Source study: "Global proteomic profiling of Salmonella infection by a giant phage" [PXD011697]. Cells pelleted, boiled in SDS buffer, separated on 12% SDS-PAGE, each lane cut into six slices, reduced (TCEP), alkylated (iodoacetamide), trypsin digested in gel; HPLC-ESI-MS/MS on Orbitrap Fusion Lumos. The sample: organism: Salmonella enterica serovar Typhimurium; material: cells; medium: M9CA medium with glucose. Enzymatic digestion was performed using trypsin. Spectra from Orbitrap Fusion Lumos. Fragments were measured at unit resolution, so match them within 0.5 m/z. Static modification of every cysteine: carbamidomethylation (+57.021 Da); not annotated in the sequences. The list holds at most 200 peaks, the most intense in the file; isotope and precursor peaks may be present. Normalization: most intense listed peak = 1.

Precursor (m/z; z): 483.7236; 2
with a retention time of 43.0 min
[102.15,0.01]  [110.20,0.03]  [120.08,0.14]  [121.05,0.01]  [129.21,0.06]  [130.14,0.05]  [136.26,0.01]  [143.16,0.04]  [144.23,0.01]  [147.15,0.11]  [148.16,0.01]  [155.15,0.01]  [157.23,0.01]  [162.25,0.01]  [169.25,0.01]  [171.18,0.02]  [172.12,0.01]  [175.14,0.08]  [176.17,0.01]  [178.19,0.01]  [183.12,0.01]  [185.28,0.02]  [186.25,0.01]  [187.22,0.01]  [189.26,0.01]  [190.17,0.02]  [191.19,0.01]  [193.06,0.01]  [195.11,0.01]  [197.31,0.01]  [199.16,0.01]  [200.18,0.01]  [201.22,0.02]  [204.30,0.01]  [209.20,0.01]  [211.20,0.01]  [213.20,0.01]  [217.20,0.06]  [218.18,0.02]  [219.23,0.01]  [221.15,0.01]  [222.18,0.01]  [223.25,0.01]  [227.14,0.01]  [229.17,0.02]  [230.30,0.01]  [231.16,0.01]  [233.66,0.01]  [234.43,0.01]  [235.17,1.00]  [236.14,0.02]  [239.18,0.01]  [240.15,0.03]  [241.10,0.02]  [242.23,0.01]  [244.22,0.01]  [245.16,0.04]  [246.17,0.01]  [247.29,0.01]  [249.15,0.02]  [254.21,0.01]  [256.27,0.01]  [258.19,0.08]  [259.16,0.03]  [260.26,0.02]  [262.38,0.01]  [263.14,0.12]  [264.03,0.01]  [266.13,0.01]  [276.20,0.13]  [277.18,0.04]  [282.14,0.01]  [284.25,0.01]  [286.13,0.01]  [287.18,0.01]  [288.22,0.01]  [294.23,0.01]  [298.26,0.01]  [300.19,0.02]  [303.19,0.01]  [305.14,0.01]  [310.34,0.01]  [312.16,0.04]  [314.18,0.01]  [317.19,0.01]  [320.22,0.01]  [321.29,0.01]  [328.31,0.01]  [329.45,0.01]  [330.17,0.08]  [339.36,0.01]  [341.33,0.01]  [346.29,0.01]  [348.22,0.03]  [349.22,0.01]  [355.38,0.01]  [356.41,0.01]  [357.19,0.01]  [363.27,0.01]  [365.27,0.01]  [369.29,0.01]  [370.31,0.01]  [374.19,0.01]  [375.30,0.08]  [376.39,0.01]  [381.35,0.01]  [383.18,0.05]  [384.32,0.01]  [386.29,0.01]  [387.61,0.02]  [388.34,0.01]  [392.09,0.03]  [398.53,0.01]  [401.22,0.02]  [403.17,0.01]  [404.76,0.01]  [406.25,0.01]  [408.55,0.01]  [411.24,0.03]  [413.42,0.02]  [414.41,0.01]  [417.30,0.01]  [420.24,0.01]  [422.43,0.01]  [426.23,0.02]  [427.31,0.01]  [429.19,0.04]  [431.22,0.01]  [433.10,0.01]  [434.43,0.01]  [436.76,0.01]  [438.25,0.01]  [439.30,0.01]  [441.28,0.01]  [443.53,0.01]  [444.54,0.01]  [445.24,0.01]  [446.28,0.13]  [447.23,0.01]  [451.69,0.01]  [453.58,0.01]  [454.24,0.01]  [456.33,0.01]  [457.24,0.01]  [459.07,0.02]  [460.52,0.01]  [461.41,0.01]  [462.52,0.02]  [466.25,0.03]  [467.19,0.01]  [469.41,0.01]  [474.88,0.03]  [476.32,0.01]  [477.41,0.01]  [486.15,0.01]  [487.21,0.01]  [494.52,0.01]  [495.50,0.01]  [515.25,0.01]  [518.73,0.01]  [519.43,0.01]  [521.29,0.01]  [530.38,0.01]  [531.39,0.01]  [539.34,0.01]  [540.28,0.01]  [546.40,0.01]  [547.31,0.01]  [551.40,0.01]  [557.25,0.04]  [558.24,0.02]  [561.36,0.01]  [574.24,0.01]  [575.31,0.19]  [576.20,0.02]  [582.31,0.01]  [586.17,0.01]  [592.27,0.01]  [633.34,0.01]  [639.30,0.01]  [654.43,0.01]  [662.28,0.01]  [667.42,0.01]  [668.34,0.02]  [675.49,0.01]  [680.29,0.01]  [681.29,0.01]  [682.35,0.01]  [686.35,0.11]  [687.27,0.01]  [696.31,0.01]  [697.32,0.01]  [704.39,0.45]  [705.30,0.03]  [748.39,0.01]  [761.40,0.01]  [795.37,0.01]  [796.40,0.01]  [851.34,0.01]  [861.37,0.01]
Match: DFEEAVEK (99%)
Theoretical neutral mass: 965.4342 Da
Precursor error: -1.6 ppm
Share of listed intensity explained: 59%
Bond coverage: 6 of 7
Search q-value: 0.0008
Measured neutral mass: 965.433 Da
Residues the ladder does not order: D1-F2
Peak identities: 235.17 [a2], 704.39 [y6], 575.31 [y5], 120.08 [imm. F], 276.20 [y2], 446.28 [y4], 263.14 [b2], 147.15 [y1], 686.35 [y6-H2O], 258.19 [y2-H2O], 375.30 [y3], 129.21 [y1-H2O], 245.16 [b2-H2O], 557.25 [y5-H2O], 429.19 [y4-NH3], 392.09 [b3], 705.30 [y6 13C], 474.88 [p-H2O++], 576.20 [y5 13C], 687.27 [y6-H2O 13C], 376.39 [y3 13C], 447.23 [y4 13C]